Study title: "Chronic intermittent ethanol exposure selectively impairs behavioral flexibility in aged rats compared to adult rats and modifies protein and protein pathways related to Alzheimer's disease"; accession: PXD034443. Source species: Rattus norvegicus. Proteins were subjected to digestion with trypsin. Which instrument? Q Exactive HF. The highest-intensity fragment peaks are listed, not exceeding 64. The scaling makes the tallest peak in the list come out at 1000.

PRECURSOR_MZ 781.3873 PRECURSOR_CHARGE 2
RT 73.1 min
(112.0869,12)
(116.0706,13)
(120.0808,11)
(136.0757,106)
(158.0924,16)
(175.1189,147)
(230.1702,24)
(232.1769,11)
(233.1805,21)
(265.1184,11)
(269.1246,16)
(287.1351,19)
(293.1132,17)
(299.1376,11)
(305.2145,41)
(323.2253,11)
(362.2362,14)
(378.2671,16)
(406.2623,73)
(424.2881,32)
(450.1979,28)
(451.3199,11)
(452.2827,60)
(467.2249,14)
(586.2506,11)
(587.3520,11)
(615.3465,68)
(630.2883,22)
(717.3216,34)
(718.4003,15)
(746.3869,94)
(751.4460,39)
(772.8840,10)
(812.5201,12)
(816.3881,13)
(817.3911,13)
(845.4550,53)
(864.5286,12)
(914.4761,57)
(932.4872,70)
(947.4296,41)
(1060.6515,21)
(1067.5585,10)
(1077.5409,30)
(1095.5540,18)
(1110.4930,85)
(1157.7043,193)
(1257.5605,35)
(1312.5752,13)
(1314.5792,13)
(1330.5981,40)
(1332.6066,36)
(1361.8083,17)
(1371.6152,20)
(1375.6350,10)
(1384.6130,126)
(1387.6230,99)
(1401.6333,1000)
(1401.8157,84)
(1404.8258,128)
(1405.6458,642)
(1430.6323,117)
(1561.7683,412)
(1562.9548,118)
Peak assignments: 175.12 y1, 467.22 y3, 630.29 y4, 717.32 y5, 816.39 y6, 947.43 y7, 1110.49 y8, 452.28 b1, 615.35 b2, 746.39 b3, 845.46 b4, 932.49 b5, 1095.55 b6, 158.09 y1-17, 287.14 y2-17, 450.20 y3-17, 914.48 b5-18, 1077.54 b6-18, 424.29 a1, 587.35 a2, 1067.56 a6, 1561.77 parent, 112.09 Imm-R-17, 120.08 Imm-F, 136.08 Imm-Y, 305.21 tag ion, 817.39 y6 13C
Best candidate: [TMTpro]-FYMVSYYER
Reliability: firm
Modifications: a TMTpro tag on the N-terminus; Calculated mass: 1560.7607 Da; Mass error: -0.4 ppm; Backbone bonds with an ion: 7 of 8; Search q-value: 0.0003; Protein: WD repeat-containing protein 7 (Wdr7, Q9ERH3); Observed mass: 1560.760 Da
Probable second peptide in the scan: [TMTpro]-TPPVLPAPLTPR/2 at m/z 781.98, with 751.45 y7, 812.52 b5, 864.53 y8, 1060.65 y10, 1157.70 y11